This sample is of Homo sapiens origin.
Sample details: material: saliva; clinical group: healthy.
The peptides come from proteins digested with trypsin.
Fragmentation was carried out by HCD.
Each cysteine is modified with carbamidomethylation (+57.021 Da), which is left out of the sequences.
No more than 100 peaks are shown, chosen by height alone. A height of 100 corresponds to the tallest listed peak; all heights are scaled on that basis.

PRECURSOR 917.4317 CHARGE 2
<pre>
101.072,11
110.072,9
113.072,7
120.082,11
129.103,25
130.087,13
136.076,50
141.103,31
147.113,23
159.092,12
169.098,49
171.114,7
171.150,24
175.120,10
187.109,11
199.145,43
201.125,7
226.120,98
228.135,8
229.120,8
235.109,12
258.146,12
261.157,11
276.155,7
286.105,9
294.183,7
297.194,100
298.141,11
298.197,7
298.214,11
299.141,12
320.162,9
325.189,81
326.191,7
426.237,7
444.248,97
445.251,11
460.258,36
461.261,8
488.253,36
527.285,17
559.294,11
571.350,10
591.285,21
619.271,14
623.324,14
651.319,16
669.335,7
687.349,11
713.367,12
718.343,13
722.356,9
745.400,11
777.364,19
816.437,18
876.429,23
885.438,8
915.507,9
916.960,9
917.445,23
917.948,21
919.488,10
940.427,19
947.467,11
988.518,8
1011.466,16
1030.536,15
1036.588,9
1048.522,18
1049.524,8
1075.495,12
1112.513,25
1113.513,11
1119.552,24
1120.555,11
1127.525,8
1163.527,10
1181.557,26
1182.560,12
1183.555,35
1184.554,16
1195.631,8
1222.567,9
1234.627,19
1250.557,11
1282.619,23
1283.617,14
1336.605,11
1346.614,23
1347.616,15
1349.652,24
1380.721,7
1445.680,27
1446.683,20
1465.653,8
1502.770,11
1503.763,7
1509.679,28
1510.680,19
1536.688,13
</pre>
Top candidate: PAGVYYATAYWM[Oxidation]PAEK
Reliability: 99%
Modified residues: oxidation on M12; Elemental formula: C87H120N18O24S; Precursor mass error: +2.4 ppm; Taxon: Homo sapiens; Order not shown by the fragments: P1-A2, P13-A14
Fragment ions:
129.103 y1-H2O
130.087 y1-NH3
136.076 immonium Y
141.103 a2
147.113 y1
159.092 immonium W
169.098 b2
226.120 b3
228.135 int AGV
235.109 int YA
258.146 y2-H2O
276.155 y2
297.194 a4
298.141 int PAE
298.197 a4 13C
320.162 int GVY
325.189 b4
326.191 b4 13C
426.237 y4-H2O
444.248 y4
445.251 y4 13C
460.258 a5
461.261 a5 13C
488.253 b5
527.285 y5-CH4SO
591.285 y5
623.324 a6
651.319 b6
713.367 y6-CH4SO
722.356 b7
777.364 y6
876.429 b9-H2O
885.438 parent-CH4SO²⁺
940.427 y7
947.467 y8-CH4SO
1011.466 y8
1112.513 y9
1113.513 y9 13C
1119.552 y10-CH4SO
1120.555 y10-CH4SO 13C
1183.555 y10
1184.554 y10 13C
1282.619 y11-CH4SO
1283.617 y11-CH4SO 13C
1346.614 y11
1347.616 y11 13C
1445.680 y12-CH4SO
1446.683 y12-CH4SO 13C
1509.679 y12
1510.680 y12 13C